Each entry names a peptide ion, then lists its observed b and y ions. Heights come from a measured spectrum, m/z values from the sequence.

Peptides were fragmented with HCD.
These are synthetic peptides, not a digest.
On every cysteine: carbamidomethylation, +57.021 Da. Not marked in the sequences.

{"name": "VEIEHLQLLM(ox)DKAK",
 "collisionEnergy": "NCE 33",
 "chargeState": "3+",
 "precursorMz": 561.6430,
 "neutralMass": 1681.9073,
 "mz_array": [1341.719, 1212.677, 1075.618, 1075.615, 962.534, 962.531, 849.446, 834.475, 792.427, 768.908, 733.390, 727.905, 721.391, 721.388, 671.363, 608.307, 608.304, 606.842, 538.313, 538.311, 481.771, 481.769, 471.245, 461.272, 425.227, 417.741, 361.199, 361.198, 346.245, 342.202, 304.657, 304.656, 229.118, 218.150, 147.113],
 "intensity_array": [1.1, 4.5, 19.4, 19.4, 30.7, 30.7, 16.6, 22.8, 72.6, 1.2, 2.7, 100.0, 35.4, 35.4, 29.4, 40.7, 40.7, 62.2, 4.1, 4.1, 2.2, 2.2, 1.1, 13.5, 6.8, 2.4, 8.2, 8.2, 23.2, 2.6, 3.1, 3.1, 75.9, 18.4, 10.8],
 "assignment": ["y11", "y10", "y9", "b9", "y8", "b8", "b7", "y7", "y13^2", "b13^2", "b12^2", "y12^2", "y6", "b6", "y11^2", "y5", "b5", "y10^2", "y9^2", "b9^2", "y8^2", "b8^2", "b4", "y4", "b7^2", "y7^2", "y6^2", "b6^2", "y3", "b3", "y5^2", "b5^2", "b2", "y2", "y1"]}

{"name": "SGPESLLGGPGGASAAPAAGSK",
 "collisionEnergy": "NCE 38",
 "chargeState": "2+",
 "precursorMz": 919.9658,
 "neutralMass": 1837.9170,
 "mz_array": [1268.659, 1155.575, 1098.554, 1041.532, 944.480, 887.458, 759.400, 672.367, 601.330, 571.272, 530.293, 458.188, 433.241, 371.156, 362.203, 291.166, 234.145, 147.113],
 "intensity_array": [7.1, 17.6, 11.6, 19.7, 6.6, 9.5, 11.8, 7.8, 27.9, 6.2, 100.0, 9.3, 9.6, 14.5, 24.0, 13.2, 9.7, 12.2],
 "assignment": ["y16", "y15", "y14", "y13", "y12", "y11", "y9", "y8", "y7", "b6", "y6", "b5", "y5", "b4", "y4", "y3", "y2", "y1"]}

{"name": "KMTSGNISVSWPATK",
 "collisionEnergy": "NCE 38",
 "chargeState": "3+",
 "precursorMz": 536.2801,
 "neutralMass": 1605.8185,
 "mz_array": [1005.503, 875.462, 819.403, 788.430, 732.371, 689.362, 619.287, 505.244, 448.222, 416.250, 410.205, 366.689, 361.190, 319.198, 310.147, 301.668, 260.143, 248.160, 181.099, 147.113],
 "intensity_array": [0.9, 11.5, 5.4, 13.4, 10.0, 30.0, 34.2, 6.5, 2.0, 100.0, 2.2, 0.6, 3.5, 6.8, 1.5, 0.3, 2.1, 22.2, 0.8, 11.8],
 "assignment": ["b10", "y8", "b8", "y7", "b7", "y6", "b6", "b5", "b4", "y4", "b8^2", "b7^2", "b3", "y3", "b6^2", "y5^2", "b2", "y2", "b3^2", "y1"]}